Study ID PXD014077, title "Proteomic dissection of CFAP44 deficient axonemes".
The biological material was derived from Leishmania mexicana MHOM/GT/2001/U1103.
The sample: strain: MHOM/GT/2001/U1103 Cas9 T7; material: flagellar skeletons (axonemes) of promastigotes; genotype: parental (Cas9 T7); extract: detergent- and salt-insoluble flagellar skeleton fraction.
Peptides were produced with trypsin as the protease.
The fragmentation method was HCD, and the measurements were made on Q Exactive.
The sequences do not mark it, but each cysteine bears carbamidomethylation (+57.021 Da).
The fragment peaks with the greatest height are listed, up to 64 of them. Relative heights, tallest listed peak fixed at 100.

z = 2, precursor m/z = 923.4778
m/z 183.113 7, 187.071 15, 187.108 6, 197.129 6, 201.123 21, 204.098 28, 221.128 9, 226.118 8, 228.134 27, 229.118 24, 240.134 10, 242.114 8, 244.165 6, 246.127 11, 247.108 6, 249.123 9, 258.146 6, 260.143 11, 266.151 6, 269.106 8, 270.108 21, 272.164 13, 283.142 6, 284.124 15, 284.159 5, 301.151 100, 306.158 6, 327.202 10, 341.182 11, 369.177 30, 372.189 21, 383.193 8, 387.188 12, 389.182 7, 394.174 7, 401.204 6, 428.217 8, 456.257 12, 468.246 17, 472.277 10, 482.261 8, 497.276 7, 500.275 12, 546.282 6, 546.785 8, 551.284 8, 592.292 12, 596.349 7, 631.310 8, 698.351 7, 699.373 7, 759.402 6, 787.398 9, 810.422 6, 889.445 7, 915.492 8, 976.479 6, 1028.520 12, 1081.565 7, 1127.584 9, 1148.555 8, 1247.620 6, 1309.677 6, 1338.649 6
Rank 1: VETGIMKPGDVVTFAPAN
Certainty: high, 99%
Other contenders: none
Formula: C82H132N20O26S
Precursor error: +3.7 ppm
Cleavages seen: 10 of 17
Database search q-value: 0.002
Measured neutral mass: 1844.941 Da
Order taken from the database: V1-E2, T3-G4, P8-D10, V12-F14, A17-N18
Fragment annotation: y2-NH3 at 187.071; a2 at 201.123; y2 at 204.098; int. TF-CO at 221.128; b2 at 229.118; int. APA at 240.134; int. TF at 249.123; int. MK at 260.143; int. PGD at 270.108; y3-H2O at 283.142; y3-NH3 at 284.124; y3 at 301.151; b4-H2O at 369.177; y4 at 372.189; b4 at 387.188; int. ETGI at 401.204; int. PGDVV at 468.246; a5 at 472.277; b5-H2O at 482.261; b5 at 500.275; b6 at 631.310; b7 at 759.402; b10 at 1028.520; b11 at 1127.584; b13-H2O at 1309.677